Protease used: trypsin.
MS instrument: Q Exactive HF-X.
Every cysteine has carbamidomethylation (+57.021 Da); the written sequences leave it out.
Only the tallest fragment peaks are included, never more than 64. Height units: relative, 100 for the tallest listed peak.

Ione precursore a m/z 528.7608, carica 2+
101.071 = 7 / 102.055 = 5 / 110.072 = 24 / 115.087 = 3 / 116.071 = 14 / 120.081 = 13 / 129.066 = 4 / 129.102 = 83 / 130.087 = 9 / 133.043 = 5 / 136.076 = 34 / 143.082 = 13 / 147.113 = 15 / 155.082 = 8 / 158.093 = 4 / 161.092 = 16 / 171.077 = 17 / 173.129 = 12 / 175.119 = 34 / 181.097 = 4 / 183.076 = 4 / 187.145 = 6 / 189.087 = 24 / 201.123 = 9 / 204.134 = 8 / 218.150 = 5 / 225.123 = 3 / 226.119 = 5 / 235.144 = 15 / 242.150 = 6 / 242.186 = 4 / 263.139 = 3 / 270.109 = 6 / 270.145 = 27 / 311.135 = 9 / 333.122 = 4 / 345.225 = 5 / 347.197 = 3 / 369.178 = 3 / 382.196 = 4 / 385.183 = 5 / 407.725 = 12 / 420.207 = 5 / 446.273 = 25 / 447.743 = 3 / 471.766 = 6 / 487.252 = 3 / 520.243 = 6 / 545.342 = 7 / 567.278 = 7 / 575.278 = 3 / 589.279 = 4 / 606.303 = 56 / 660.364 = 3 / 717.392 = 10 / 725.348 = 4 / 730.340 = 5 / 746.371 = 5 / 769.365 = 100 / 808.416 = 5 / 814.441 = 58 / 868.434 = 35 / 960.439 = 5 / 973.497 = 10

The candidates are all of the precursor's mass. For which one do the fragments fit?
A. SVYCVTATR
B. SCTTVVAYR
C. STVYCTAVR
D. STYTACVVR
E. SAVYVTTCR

C, peptide STVYCTAVR.

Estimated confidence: 99%
Fragment matches:
* 175.119 = y1 +R
* 345.225 = y3 +AV
* 446.273 = y4 +T
* 606.303 = y5 +C
* 769.365 = y6 +Y
* 385.183 = y6²⁺
* 868.434 = y7 +V
* 189.087 = b2 +ST
* 158.093 = y1-NH3
* 589.279 = y5-NH3
* 171.077 = b2-H2O
* 270.145 = b3-H2O
* 161.092 = a2
* 520.243 = p-NH3²⁺
* 173.129 = internal TV-CO
* 201.123 = internal TV
* 235.144 = internal VY-CO
* 263.139 = internal VY
* 333.122 = internal CTA
* 133.043 = immonium C(cam)
* 136.076 = immonium Y